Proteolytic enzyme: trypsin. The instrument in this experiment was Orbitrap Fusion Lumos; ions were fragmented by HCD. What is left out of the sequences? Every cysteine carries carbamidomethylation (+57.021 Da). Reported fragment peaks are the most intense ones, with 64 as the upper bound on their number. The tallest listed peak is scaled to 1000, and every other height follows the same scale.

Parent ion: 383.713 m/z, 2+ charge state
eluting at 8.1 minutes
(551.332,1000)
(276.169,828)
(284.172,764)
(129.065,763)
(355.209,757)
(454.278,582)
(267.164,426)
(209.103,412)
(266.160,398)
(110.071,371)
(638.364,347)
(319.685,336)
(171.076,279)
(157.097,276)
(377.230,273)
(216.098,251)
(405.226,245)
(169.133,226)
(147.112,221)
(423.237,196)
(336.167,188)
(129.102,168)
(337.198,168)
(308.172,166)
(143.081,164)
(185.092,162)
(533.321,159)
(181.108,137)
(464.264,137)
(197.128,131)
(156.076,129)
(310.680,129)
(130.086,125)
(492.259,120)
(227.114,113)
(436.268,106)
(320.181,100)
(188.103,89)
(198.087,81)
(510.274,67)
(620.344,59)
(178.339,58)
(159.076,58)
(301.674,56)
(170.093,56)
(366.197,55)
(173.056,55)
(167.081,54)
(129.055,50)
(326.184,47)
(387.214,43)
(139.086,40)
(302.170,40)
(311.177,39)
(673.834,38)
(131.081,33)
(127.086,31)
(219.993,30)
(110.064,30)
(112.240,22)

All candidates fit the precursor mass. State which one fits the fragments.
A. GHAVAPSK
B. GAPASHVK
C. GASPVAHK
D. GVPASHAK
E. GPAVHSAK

C
b and y ions matched: 2 for A, 5 for B, 10 for C, 3 for D and 2 for E.

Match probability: 99%
Peak labels:
147.112,y1 +K
284.172,y2 +H
355.209,y3 +A
454.278,y4 +V
551.332,y5 +P
276.169,y5^2
638.364,y6 +S
319.685,y6^2
129.065,b2 +GA
216.098,b3 +S
129.102,y1-H2O
130.086,y1-NH3
266.160,y2-H2O
337.198,y3-H2O
436.268,y4-H2O
620.344,y6-H2O
310.680,y6-H2O^2
198.087,b3-H2O
188.103,a3
131.081,int AS-CO
157.097,int SP-CO
159.076,int AS
167.081,int SP-H2O
169.133,int PV-CO
181.108,int AH-CO
185.092,int SP
197.128,int PV
209.103,int AH
308.172,int VAH
405.226,int PVAH
110.071,imm H